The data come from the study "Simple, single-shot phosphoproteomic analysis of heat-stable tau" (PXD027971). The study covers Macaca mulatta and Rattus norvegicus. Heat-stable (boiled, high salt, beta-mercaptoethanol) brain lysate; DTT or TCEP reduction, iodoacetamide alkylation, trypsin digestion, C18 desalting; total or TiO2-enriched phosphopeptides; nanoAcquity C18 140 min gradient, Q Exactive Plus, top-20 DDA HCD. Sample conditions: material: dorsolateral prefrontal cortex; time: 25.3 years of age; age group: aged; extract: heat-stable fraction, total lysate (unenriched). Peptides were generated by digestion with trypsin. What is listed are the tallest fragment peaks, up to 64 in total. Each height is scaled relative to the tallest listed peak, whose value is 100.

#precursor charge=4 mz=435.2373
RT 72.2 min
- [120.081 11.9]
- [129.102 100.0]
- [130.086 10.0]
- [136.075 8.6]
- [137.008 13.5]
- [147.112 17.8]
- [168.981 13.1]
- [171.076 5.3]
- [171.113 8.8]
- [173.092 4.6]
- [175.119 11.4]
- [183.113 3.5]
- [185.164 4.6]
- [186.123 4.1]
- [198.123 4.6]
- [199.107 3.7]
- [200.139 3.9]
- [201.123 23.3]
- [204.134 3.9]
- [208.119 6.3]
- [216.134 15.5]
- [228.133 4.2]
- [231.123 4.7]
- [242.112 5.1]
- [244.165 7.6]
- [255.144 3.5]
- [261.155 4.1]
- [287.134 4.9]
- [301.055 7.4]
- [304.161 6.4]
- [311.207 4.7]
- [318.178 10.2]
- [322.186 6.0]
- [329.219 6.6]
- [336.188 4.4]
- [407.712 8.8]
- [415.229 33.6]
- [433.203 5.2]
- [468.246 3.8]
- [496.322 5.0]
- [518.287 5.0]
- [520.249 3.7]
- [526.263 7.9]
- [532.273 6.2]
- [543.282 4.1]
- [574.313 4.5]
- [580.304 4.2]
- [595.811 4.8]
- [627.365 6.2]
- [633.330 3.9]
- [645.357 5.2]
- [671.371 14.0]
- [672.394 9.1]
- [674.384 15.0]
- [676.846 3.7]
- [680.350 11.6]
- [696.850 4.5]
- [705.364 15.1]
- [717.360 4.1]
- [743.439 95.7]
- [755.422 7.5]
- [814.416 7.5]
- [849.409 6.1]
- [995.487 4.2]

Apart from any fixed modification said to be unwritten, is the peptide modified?
None.

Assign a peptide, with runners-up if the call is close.
#1 SKIGSTENLKHQPGGGK, 99%

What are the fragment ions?
129.102 → y1-H2O
130.086 → y1-NH3
147.112 → y1
186.123 → y2-H2O
198.123 → b2-H2O
199.107 → b2-NH3
204.134 → y2
208.119 → y5++
216.134 → b2
228.133 → b5-H2O++
261.155 → y3
311.207 → b3-H2O
318.178 → y4
329.219 → b3
415.229 → y5
518.287 → y10++
526.263 → y6-NH3
543.282 → y6
574.313 → b6
633.330 → y12++
676.846 → y13++
680.350 → y7
696.850 → y14-NH3++
705.364 → y14++